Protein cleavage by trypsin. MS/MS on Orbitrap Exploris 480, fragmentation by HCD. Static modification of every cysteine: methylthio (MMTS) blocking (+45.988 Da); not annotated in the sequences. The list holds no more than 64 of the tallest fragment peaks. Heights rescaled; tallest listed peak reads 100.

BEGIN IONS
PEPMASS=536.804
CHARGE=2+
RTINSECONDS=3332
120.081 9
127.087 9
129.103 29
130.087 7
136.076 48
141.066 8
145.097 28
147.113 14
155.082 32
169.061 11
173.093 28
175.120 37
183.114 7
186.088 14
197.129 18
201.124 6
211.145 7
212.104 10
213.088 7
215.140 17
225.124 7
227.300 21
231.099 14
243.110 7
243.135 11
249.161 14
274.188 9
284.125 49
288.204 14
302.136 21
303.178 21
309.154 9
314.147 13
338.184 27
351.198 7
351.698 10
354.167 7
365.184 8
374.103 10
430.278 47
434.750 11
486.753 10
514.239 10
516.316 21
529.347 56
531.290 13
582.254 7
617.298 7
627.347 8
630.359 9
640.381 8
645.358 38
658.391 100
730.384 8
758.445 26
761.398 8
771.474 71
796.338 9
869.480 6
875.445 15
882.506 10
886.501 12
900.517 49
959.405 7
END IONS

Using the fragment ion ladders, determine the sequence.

The precursor appears at m/z 536.804 with charge 2+; its neutral mass is 1071.593 Da.

y series read C-terminus first; origin at water plus a proton (19.018):
y1 175.120: +156.102 = R
y2 274.188: +99.068 = V
y? 430.278: +156.090 = perhaps R, or G + V (order unknown)
y? 529.347: +99.069 = V
y? 658.391: +129.044 = E
y? 771.474: +113.083 = L/I
y? 900.517: +129.043 = E
Whole peptide (MH+) minus the last y ion: 172.08 = perhaps A + T (order unknown)

b-ion ladder, read starting at the N-terminus, from a single proton (1.007):
b2 173.093: +172.086 = perhaps A + T (order unknown)
b3 302.136: +129.043 = E

Together the steps give [172.086 Da]ELEV[156.090 Da]VR, with each open stretch written as its mass. Any L could be I.

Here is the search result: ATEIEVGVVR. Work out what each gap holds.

172.086: AT, 172.085 by calculation
156.090: GV, 156.090 by calculation
Its calculated mass is 1071.592 Da, and the precursor gives 1071.593.

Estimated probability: 0.99
Annotated peaks:
| m/z | ion |
|---|---|
| 175.12 | y1 +R |
| 274.19 | y2 +V |
| 430.28 | y4 +GV |
| 529.35 | y5 +V |
| 658.39 | y6 +E |
| 771.47 | y7 +I |
| 900.52 | y8 +E |
| 173.09 | b2 +AT |
| 302.14 | b3 +E |
| 640.38 | y6-H2O |
| 882.51 | y8-H2O |
| 155.08 | b2-H2O |
| 284.13 | b3-H2O |
| 145.10 | a2 |
| 213.09 | int. TE-H2O |
| 215.14 | int. EI-CO |
| 225.12 | int. EI-H2O |
| 231.10 | int. TE |
| 243.14 | int. EI |